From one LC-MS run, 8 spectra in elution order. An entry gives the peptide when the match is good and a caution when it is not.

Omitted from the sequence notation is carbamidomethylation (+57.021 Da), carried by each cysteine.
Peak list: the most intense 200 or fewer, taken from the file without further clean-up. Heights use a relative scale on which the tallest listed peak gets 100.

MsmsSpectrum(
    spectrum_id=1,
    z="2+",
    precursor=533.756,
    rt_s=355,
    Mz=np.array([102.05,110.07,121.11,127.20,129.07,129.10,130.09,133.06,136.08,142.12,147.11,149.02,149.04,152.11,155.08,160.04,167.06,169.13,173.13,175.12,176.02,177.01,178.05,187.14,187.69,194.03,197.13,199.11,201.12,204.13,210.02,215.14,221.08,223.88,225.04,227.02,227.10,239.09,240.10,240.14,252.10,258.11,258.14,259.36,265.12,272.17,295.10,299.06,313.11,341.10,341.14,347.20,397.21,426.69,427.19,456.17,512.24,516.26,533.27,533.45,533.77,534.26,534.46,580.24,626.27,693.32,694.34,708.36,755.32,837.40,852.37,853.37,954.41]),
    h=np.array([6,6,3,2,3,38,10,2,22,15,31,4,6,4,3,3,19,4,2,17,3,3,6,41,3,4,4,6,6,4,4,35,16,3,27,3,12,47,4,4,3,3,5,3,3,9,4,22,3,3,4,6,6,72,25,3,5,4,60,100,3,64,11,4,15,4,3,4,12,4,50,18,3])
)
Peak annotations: E immonium at 102.05; y(1)-H2O at 129.10; y(1)-NH3 at 130.09; Y immonium at 136.08; y(1) at 147.11; a(2) at 187.14; b(2)-H2O at 197.13; internal TP at 199.11; b(2) at 215.14; internal PE at 227.10; internal PEN at 341.14; y(3) at 397.21; y(7)²⁺ at 426.69; y(7)²⁺ M+1 at 427.19; internal PEND at 456.17; y(4) at 512.24; y(5) at 626.27; y(6) at 755.32; y(7) at 852.37; y(7) M+1 at 853.37
Proposed peptide: ITPENDSYK 0.99
PTMs: none | Calculated mass: 1065.4979 Da | Cleavages seen: 6 of 8 | Protein match: Uncharacterized protein (DDB_G0273287, Q556V6) | Location: 351-359

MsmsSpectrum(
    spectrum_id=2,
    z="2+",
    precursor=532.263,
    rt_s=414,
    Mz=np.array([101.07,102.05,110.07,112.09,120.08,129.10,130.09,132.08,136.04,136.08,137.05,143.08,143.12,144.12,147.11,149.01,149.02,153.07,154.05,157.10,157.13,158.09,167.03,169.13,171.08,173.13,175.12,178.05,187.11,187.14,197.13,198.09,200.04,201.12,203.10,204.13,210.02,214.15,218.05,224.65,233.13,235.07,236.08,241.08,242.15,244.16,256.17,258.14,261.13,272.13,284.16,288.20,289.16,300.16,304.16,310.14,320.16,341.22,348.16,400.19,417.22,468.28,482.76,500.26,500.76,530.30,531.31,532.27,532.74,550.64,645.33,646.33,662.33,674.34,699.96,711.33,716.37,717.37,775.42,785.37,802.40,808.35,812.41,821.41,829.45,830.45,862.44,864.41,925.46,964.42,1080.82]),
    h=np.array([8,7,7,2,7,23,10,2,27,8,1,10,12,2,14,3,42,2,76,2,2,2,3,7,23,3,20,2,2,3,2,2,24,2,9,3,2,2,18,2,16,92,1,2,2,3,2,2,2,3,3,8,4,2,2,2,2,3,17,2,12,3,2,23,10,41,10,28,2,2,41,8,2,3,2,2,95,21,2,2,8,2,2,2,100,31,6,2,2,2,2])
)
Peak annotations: Q immonium at 101.07; R-NH3 immonium at 112.09; y(1)-NH3 at 158.09; b(2)-CH4SO at 171.08; y(1) at 175.12; internal IQ-CO at 214.15; internal M(ox)I-CO at 233.13; b(2) at 235.07; b(2) M+1 at 236.08; internal IQ at 242.15; internal M(ox)I at 261.13; y(2)-NH3 at 272.13; b(3)-CH4SO at 284.16; y(2) at 289.16; internal IAD at 300.16; a(3) at 320.16; b(3) at 348.16; y(3)-NH3 at 400.19; y(3) at 417.22; precursor-CH4SO²⁺ at 500.26; precursor-CH4SO²⁺ M+1 at 500.76; y(4) at 530.30; y(4) M+1 at 531.31; y(5) at 645.33; y(5) M+1 at 646.33; y(6) at 716.37; y(6) M+1 at 717.37; y(7) at 829.45; y(7) M+1 at 830.45
Proposed peptide: SM(ox)IADIQNR 0.99
PTMs: oxidation on M2 | Calculated mass: 1062.5128 Da | Cleavages seen: 7 of 8 | Protein match: DOCK family protein (zizB, Q54CA8) | Location: 1023-1031

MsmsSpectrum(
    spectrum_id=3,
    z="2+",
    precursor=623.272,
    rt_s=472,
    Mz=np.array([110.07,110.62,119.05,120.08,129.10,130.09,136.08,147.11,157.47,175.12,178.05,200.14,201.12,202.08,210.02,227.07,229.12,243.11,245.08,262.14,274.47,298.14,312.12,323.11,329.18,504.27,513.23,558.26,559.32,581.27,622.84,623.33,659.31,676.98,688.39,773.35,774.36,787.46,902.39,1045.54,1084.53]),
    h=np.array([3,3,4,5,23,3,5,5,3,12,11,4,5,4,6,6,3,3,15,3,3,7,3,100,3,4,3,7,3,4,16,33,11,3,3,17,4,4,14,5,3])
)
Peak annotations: Y immonium at 136.08; y(1) at 175.12; b(2)-H2O at 227.07; b(2) at 245.08; y(4) at 558.26; y(5) at 659.31; y(6) at 773.35; y(6) M+1 at 774.36; y(7) at 902.39
Proposed peptide: EDVENTGYYR 0.98
PTMs: none | Calculated mass: 1244.5309 Da | Cleavages seen: 6 of 9 | Protein match: Proteasome activator complex subunit 4 (psmE4, Q54DB2) | Location: 22-31

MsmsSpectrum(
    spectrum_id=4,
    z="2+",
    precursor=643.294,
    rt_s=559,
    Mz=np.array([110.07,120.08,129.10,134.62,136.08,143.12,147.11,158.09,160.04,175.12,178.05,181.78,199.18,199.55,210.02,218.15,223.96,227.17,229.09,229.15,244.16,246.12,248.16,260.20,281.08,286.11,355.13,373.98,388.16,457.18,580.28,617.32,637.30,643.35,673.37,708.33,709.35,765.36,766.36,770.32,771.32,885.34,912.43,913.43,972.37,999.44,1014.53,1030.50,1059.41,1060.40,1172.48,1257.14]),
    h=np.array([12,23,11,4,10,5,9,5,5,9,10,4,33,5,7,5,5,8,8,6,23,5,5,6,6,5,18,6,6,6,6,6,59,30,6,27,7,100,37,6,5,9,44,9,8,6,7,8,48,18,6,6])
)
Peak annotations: F immonium at 120.08; y(1)-NH3 at 158.09; y(1) at 175.12; a(2) at 199.18; b(2) at 227.17; y(6) at 770.32; y(6) M+1 at 771.32; y(7) at 885.34; y(8) at 972.37; y(9) at 1059.41; y(10) at 1172.48
Proposed peptide: ILSSDCNSFSR 0.90
PTMs: only the fixed ones | Calculated mass: 1284.5769 Da | Cleavages seen: 6 of 10 | Protein match: Uncharacterized protein (DDB_G0273285, Q556V5) | Location: 1121-1131

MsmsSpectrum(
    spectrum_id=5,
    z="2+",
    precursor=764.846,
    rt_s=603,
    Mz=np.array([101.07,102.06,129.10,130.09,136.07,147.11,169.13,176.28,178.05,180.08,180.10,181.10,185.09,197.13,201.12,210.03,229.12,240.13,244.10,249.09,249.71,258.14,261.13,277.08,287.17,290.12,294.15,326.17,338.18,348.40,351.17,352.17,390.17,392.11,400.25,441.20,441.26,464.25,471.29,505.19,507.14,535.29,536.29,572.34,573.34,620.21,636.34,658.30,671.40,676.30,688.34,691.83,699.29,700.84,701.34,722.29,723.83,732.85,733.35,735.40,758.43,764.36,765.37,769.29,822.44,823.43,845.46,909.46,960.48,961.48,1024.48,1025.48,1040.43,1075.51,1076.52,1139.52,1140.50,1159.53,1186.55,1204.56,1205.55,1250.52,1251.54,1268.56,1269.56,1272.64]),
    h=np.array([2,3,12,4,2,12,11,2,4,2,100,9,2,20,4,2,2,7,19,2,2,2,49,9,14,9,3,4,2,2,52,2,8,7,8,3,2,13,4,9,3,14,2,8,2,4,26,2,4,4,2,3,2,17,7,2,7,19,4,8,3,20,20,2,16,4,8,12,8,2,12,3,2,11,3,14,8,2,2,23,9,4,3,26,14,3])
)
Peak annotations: E immonium at 102.06; y(1)-H2O at 129.10; y(1)-NH3 at 130.09; y(1) at 147.11; b(2)-CH4SO at 197.13; internal VT at 201.12; internal M(ox)E-CO at 249.09; b(2) at 261.13; internal M(ox)E at 277.08; y(3)-CH4SO at 287.17; y(2) at 294.15; b(3)-CH4SO at 326.17; y(3) at 351.17; y(3) M+1 at 352.17; b(3) at 390.17; internal M(ox)ED at 392.11; y(4)-CH4SO at 400.25; b(4)-CH4SO at 441.20; y(4) at 464.25; y(5)-CH4SO at 471.29; b(4) at 505.19; internal M(ox)EDD at 507.14; y(5) at 535.29; y(6)-CH4SO at 572.34; y(6)-CH4SO M+1 at 573.34; b(5) at 620.21; y(6) at 636.34; y(7)-CH4SO at 671.40; y(13)-H2O²⁺ at 699.29; precursor-CH4SO²⁺ at 732.85; precursor-CH4SO²⁺ M+1 at 733.35; y(7) at 735.40; y(8)-CH4SO at 758.43; y(8) at 822.44; y(9) at 909.46; y(10) at 1024.48; y(10) M+1 at 1025.48; y(11) at 1139.52; y(12)-CH4SO at 1204.56; y(12)-NH3 at 1251.54; y(12) at 1268.56; y(12) M+1 at 1269.56
Proposed peptide: LM(ox)EDDSSVTAIGM(ox)K 0.99
PTMs: oxidation on M2 and oxidation on M13 | Calculated mass: 1527.6797 Da | Cleavages seen: 12 of 13 | Protein match: DOCK family protein (zizB, Q54CA8) | Location: 669-682

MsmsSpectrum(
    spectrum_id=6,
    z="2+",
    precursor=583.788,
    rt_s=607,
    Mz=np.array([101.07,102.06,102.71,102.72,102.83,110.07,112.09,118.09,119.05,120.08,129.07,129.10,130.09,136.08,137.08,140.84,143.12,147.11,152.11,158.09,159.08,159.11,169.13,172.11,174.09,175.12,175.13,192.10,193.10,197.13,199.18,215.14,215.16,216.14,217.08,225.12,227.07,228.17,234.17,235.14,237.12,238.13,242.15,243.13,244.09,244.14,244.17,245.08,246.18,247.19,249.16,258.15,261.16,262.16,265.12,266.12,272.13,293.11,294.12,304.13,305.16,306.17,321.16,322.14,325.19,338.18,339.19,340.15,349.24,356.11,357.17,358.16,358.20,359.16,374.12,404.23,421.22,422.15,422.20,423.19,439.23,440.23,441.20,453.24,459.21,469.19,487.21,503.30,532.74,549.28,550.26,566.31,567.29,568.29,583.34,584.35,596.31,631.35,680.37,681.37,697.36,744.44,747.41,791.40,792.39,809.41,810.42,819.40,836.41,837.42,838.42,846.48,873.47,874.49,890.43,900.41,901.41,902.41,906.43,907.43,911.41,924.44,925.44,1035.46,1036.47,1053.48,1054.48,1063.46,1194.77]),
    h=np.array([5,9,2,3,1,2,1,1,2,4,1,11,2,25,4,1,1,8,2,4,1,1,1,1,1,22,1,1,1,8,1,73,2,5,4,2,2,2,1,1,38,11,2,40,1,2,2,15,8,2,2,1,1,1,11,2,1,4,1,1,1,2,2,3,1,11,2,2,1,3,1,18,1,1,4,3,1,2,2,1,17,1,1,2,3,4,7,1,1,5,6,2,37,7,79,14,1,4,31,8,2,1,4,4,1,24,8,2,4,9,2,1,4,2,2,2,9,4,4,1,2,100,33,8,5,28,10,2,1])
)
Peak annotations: E immonium at 102.06; y(1)-H2O at 129.10; y(1)-NH3 at 130.09; Y immonium at 136.08; Y immonium M+1 at 137.08; y(1) at 147.11; internal TG at 159.08; a(2) at 215.14; a(2) M+1 at 216.14; b(2)-H2O at 225.12; internal YT-CO at 237.12; internal YT-CO M+1 at 238.13; b(2) at 243.13; internal EN at 244.09; b(2) M+1 at 244.14; y(5)-NH3²⁺ at 258.15; internal YT at 265.12; internal YT M+1 at 266.12; internal YTG at 322.14; b(3)-NH3 at 340.15; b(3) at 357.17; y(7)-H2O at 792.39; y(8) at 924.44; y(8) M+1 at 925.44; y(9) at 1053.48; y(9) M+1 at 1054.48
Proposed peptide: LENDYTGLNK 0.65

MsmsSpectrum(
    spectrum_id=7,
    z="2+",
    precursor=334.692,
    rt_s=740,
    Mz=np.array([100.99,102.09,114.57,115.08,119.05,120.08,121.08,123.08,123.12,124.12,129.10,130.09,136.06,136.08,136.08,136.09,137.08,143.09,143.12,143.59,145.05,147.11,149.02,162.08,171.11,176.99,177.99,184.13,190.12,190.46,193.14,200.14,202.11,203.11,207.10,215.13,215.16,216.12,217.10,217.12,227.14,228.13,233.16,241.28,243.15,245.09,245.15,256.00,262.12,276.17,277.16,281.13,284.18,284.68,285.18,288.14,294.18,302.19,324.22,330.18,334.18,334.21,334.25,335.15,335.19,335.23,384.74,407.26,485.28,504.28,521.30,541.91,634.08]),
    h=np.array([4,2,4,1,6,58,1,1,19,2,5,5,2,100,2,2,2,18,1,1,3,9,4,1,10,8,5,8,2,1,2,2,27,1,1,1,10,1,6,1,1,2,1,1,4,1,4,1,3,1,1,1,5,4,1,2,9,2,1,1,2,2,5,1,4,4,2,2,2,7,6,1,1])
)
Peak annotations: -
Proposed peptide: no reliable match

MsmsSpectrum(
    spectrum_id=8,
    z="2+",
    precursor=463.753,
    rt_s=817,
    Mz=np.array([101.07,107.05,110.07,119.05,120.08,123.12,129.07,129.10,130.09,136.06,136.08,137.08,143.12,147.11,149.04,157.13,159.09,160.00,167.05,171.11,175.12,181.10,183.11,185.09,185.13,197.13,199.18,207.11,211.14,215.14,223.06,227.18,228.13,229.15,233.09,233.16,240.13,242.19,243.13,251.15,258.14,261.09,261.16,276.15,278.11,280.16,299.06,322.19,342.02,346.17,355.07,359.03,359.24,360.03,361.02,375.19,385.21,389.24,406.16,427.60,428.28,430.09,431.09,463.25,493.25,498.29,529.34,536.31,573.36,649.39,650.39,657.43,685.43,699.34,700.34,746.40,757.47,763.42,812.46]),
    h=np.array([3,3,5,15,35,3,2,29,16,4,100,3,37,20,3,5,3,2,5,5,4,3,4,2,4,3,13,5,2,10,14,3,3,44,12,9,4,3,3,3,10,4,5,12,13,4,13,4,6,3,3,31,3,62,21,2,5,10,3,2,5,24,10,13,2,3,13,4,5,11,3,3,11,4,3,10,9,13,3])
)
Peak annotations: F immonium at 120.08; y(1)-H2O at 129.10; y(1)-NH3 at 130.09; Y immonium at 136.08; Y immonium M+1 at 137.08; y(1) at 147.11; y(2)-H2O at 258.14; b(2)-NH3 at 261.09; y(2) at 276.15; b(2) at 278.11; y(3) at 389.24; y(4) at 536.31; y(5) at 649.39; y(5) M+1 at 650.39; y(6)-NH3 at 746.40; y(6) at 763.42
Proposed peptide: YNLFLEK 0.95
PTMs: none | Calculated mass: 925.4909 Da | Cleavages seen: 6 of 6 | Protein match: Integrator complex subunit 5-like protein (DDB_G0279251, Q54X25) | Location: 71-77

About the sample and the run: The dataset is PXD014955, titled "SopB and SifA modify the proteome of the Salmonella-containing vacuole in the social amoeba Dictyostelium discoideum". The study's record names Dictyostelium discoideum and Salmonella enterica subsp. enterica serovar Typhimurium str. 14028S. Vacuole-enriched fractions run on NuPAGE 4-12% gel, each lane cut into 10 slices, reduced, alkylated, in-gel trypsin digestion, C18 desalting; nano-LC (EASY-nLC 1000, 15 cm C18, 30 min gradient) on Q Exactive Plus, DDA top-10 HCD. Recorded for this sample: fraction: gel slice 2. Digest: trypsin. Fragmentation type: HCD.